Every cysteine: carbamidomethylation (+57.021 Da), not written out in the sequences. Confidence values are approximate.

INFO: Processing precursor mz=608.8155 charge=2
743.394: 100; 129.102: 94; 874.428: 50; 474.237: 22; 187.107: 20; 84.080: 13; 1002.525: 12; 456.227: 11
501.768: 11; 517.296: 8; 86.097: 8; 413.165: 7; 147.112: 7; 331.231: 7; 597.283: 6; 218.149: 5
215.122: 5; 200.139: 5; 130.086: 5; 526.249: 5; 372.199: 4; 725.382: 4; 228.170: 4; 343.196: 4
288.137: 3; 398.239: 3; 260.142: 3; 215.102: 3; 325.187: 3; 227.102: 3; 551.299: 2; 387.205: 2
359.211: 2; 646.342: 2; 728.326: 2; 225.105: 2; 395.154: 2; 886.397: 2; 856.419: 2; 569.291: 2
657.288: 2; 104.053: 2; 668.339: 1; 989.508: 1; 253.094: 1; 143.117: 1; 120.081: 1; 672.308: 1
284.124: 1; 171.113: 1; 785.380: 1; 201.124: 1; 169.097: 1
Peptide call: DVKMPEGELAK (confident, 99%)
Calculated mass: 1215.6169 Da | Mass error: -0.4 ppm | Matched intensity: 93% | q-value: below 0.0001 | Species: Sordaria macrospora
Assignments: 743.39 (y_7); 129.10 (y_1-H2O); 874.43 (y_8); 474.24 (b_4); 187.11 (a_2); 84.08 (K-NH3 immonium); 1002.53 (y_9); 456.23 (b_4-H2O); 501.77 (y_9²⁺); 517.30 (y_5); 86.10 (L/I immonium); 413.17 (internal-PEGE); 147.11 (y_1); 331.23 (y_3); 597.28 (internal-PEGELA); 218.15 (y_2); 200.14 (y_2-H2O); 130.09 (y_1-NH3); 526.25 (internal-PEGEL); 372.20 (y_7²⁺); 725.38 (y_7-H2O); 228.17 (internal-VK); 343.20 (b_3); 260.14 (internal-KM); 215.10 (b_2); 325.19 (b_3-H2O); 227.10 (internal-PE); 551.30 (y_10²⁺); 359.21 (internal-VKM); 646.34 (y_6); 886.40 (b_8); 856.42 (y_8-H2O); 104.05 (M immonium); 284.12 (internal-PEG); 201.12 (y_2-NH3)

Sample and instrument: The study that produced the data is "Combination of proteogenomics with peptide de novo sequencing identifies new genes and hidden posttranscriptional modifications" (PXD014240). Material from Sordaria macrospora was analysed. Sample details: strain: R19027 (wild type); genotype: wild type; genome: PRJNA391581; material: mycelium; time: 7 days; medium: BMM liquid medium; method: trypsin digestion, pH 8. Digestion of the proteins employed trypsin.